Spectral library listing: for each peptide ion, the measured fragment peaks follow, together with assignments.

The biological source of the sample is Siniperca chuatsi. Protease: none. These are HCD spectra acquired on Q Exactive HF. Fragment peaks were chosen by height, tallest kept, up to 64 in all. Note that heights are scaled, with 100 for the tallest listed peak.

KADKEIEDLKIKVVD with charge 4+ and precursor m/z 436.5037
102.055[6] immonium E
104.053[6]
110.071[4]
116.034[4] y_1-H2O
120.081[9]
129.102[100]
130.086[4]
134.045[20] y_1
147.113[7]
155.117[4]
157.044[5]
157.133[10]
183.149[5]
185.093[6]
185.128[4]
197.128[5]
199.144[4]
201.123[6]
202.065[7]
204.615[3]
213.086[5]
215.138[5]
226.118[3]
233.113[6] y_2
240.134[7]
242.186[12]
256.165[4]
258.680[5]
275.207[4]
299.664[3]
315.166[5] b_3
320.688[6]
327.260[8]
329.200[4]
341.255[9]
342.717[3] y_6-NH3²⁺
351.231[3] y_6²⁺
371.174[4]
386.239[4]
391.987[4]
403.266[3]
407.773[11] y_7²⁺
409.209[6]
418.218[9]
421.215[4]
444.210[4]
454.276[4]
456.720[11] b_8-NH3²⁺
460.277[5] y_4
465.231[5] b_8²⁺
512.923[3]
539.282[4]
545.274[12]
559.734[5]
573.362[13] y_5
631.372[3]
640.374[3]
688.401[4]
701.453[4] y_6
711.365[6]
746.401[4]
768.878[7]
801.360[5]
1008.493[4]
Estimated confidence: confident, 99%

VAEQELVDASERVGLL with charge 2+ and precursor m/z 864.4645
101.071[13] immonium Q
102.055[13] immonium E
104.053[11]
110.071[24]
116.071[9]
120.081[33]
129.102[100]
134.045[6]
136.076[24]
141.103[8]
143.118[12] a_2
147.077[7]
148.060[6]
169.098[7]
169.134[6]
171.113[22] b_2
173.129[10]
175.107[10]
183.149[9]
185.092[7]
185.165[6]
186.124[10]
187.145[7]
199.071[7]
199.108[9]
201.087[9]
201.123[18]
203.103[6]
212.104[7]
213.087[10]
215.139[8]
217.082[9]
226.155[10]
227.103[9]
229.119[7]
229.156[6]
240.098[14]
240.134[7]
245.077[7]
258.109[20]
300.154[10] b_3
329.146[9] internal-AEQ
355.162[7]
369.141[8]
371.193[8] internal-QEL
428.216[7] b_4
458.187[7] internal-AEQE
557.261[7] b_5
670.344[10] b_6
773.452[15] y_7
807.772[10]
808.095[9]
808.434[11]
844.491[20] y_8
858.439[10]
907.463[6]
927.485[7]
930.474[8]
959.516[52] y_9
972.021[6]
1058.587[38] y_10
1171.663[22] y_11
1211.132[8]
1300.704[13] y_12
Estimated confidence: confident, 99%

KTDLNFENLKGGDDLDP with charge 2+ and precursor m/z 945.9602
102.055[6] immonium E
110.072[20]
115.087[6]
116.071[21] y_1
120.081[8] immonium F
126.055[6]
129.102[100]
130.050[7]
136.076[10]
141.102[6]
147.077[9]
169.097[8]
169.133[5]
173.128[6]
186.124[7]
187.108[5]
195.113[6]
199.107[13]
201.124[14]
212.139[5] b_2-H2O
213.087[7] y_2-H2O
215.139[5]
217.082[6]
226.118[5]
226.154[8]
227.103[20]
229.119[8]
230.150[6] b_2
231.098[16] y_2
240.134[5]
269.161[5]
345.104[6] internal-GGDD
345.177[13] b_3
430.267[6] a_4
458.187[8]
458.262[7] b_4
555.283[10] b_5-NH3
573.214[10]
586.283[5]
701.309[16]
702.330[7]
716.856[10] b_13²⁺
774.370[18] b_14²⁺
814.396[7]
816.372[6] y_8
816.911[6]
817.401[6]
831.407[7]
848.410[7] b_7
879.422[7] b_16-H2O²⁺
879.919[12] b_16-NH3²⁺
888.426[61] b_16²⁺
897.432[6]
928.432[8]
936.940[5]
937.453[5]
962.451[7] b_8
1057.497[8]
1075.542[16] b_9
1172.561[5]
1203.637[11] b_10
1204.577[9]
1318.609[6]
1319.608[8] y_12
Estimated confidence: confident, 99%